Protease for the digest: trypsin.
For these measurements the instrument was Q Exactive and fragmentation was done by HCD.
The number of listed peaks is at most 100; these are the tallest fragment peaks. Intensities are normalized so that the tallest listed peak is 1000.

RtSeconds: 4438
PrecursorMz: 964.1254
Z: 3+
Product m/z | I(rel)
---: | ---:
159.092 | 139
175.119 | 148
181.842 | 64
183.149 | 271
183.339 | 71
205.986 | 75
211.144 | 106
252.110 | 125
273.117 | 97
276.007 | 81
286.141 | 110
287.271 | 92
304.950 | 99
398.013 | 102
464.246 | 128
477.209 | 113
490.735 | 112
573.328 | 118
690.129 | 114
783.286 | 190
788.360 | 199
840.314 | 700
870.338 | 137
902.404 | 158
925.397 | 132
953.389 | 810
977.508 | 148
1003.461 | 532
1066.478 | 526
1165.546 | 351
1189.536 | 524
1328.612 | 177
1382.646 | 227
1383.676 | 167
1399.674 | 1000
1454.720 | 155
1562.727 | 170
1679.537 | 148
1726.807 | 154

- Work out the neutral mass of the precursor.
  2889.354 Da, found by subtracting 1.00728 from the m/z and multiplying the difference by 3.

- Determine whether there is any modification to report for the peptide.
  None to report.

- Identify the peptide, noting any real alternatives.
  NHDDSVDGILVYYPIWTNNQQQDR (prob. 90%)

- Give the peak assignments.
  1399.674 is y11+, 953.389 is b9+, 840.314 is b8+, 1003.461 is y8+, 1066.478 is b10+, 1189.536 is y9+, 1165.546 is b11+, 183.149 is int(PI-CO), 1382.646 is y11-NH3+, 788.360 is y6+, 783.286 is b7+, 1328.612 is b12+, 1562.727 is y12+, 902.404 is y7+, 175.119 is y1+, 159.092 is imm. W, 925.397 is a9+, 252.110 is b2+, 477.209 is b9++, 286.141 is int(DGI), 211.144 is int(PI), 273.117 is y2-NH3+

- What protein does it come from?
  Methylenetetrahydrofolate dehydrogenase [NAD(+)] (MMYC01_209382, A0A175VQ60), residues 89 to 112.

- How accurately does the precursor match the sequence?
  With a calculated m/z of 964.1179, the error comes to +7.8 ppm.